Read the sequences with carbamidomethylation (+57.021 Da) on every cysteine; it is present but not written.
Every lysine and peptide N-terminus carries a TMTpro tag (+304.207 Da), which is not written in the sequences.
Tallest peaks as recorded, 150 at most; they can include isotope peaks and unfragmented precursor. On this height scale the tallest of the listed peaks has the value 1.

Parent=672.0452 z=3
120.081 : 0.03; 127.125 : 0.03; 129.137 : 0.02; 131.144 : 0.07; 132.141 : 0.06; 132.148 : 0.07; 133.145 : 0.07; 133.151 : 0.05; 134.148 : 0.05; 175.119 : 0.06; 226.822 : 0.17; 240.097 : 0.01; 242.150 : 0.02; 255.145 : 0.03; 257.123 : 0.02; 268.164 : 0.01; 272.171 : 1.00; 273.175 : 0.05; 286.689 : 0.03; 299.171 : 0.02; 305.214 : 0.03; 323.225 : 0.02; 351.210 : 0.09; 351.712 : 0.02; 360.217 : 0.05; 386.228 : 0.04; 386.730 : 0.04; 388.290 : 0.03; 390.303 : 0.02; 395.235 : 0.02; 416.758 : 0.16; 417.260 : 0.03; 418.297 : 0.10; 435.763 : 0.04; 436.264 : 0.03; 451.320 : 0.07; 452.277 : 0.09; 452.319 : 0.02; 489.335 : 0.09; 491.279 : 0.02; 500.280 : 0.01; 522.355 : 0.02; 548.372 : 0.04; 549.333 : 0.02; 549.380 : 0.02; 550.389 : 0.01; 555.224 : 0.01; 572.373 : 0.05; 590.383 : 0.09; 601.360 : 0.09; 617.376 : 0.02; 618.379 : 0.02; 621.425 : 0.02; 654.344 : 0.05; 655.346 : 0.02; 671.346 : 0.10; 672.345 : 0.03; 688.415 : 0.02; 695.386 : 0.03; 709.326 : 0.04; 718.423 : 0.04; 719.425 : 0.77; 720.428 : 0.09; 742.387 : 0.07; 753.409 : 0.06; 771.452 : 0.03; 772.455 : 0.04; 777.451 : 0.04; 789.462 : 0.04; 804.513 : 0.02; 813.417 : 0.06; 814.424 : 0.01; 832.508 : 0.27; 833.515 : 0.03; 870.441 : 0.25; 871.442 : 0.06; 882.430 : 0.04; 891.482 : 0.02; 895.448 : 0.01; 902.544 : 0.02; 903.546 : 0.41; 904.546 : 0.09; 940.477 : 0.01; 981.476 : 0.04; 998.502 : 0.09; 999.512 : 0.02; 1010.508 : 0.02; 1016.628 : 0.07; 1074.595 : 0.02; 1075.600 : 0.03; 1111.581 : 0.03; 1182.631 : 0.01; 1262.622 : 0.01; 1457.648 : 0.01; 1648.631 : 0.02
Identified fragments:
127.13	tag reporter
129.14	tag reporter
131.14	tag reporter
132.14	tag reporter
132.15	tag reporter
133.15	tag reporter
133.15	tag reporter
134.15	tag reporter
175.12	y1
242.15	internal LQ
255.15	y2-17
257.12	internal QGA
272.17	y2
273.18	y2 M+1
299.17	internal LQG
305.21	intact tag
390.30	a1
418.30	b1
489.34	b2
500.28	y4
572.37	b3-18
590.38	b3
719.43	b4
720.43	b4 M+1
742.39	y7
804.51	a5
813.42	y8
814.42	y8 M+1
832.51	b5
833.52	b5 M+1
870.44	y9
871.44	y9 M+1
903.55	b6
904.55	b6 M+1
981.48	y10-17
998.50	y10
999.51	y10 M+1
1016.63	b7
1111.58	y11
1182.63	y12
Putative peptide: LATELALQGAAGNIDPR, probability 0.99
PTMs: only the fixed ones; Elemental formula: C81[13C]7H149N23[15N]2O28; Share of listed intensity explained: 69%; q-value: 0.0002; Measured neutral mass: 2013.114 Da; Order not fixed by the main ion series: A11-N13, I14-D15

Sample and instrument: The digest was prepared with trypsin. The mass spectrometer used for acquisition was Orbitrap Fusion Lumos.